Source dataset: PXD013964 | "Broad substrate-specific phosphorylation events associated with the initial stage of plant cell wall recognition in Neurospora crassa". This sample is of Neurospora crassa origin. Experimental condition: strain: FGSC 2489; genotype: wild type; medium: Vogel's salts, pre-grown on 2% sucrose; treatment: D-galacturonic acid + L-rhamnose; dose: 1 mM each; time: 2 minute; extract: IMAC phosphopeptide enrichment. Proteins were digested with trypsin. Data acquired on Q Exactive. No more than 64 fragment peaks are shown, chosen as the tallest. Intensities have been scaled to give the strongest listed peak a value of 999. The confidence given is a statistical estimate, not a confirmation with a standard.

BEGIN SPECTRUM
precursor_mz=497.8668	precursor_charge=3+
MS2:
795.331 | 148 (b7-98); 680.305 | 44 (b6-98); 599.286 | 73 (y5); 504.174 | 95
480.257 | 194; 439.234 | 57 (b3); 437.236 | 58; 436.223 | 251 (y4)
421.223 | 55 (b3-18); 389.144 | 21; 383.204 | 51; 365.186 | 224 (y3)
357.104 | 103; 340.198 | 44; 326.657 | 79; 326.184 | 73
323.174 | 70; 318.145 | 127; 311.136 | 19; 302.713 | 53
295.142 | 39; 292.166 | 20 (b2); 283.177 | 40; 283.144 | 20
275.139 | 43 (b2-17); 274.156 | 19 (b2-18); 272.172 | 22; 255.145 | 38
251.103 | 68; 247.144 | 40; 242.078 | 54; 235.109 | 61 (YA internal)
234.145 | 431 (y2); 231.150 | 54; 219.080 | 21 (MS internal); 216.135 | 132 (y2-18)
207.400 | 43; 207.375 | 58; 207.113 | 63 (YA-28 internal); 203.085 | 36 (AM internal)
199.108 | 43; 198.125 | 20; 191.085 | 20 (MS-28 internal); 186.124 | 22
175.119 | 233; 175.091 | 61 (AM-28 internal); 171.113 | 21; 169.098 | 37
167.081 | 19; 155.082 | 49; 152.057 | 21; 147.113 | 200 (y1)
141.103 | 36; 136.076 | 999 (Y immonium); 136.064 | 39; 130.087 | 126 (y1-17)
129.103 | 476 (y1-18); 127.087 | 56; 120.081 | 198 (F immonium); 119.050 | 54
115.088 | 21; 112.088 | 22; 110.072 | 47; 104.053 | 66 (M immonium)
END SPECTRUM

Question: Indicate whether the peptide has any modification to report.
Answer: Modified: yes (phosphorylation on S5).

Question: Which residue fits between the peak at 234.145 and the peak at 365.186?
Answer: The spacing of 131.041 matches methionine (M), whose residue mass is 131.040.

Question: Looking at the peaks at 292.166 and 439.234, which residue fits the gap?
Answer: The gap amounts to 147.068; the matching residue is phenylalanine (F) at residue mass 147.068.

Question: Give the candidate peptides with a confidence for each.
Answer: KYFDS[Phospho]GDYAMSK
Posterior probability: 0.99

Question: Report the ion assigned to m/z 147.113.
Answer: The peak at m/z 147.113 is the ion y1, which here means the last residue (K), charge 1+.

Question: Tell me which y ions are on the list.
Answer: y1, y2, y3, y4 and y5.

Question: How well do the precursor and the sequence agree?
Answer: By calculation the m/z is 497.8669, which means an error of -0.2 ppm.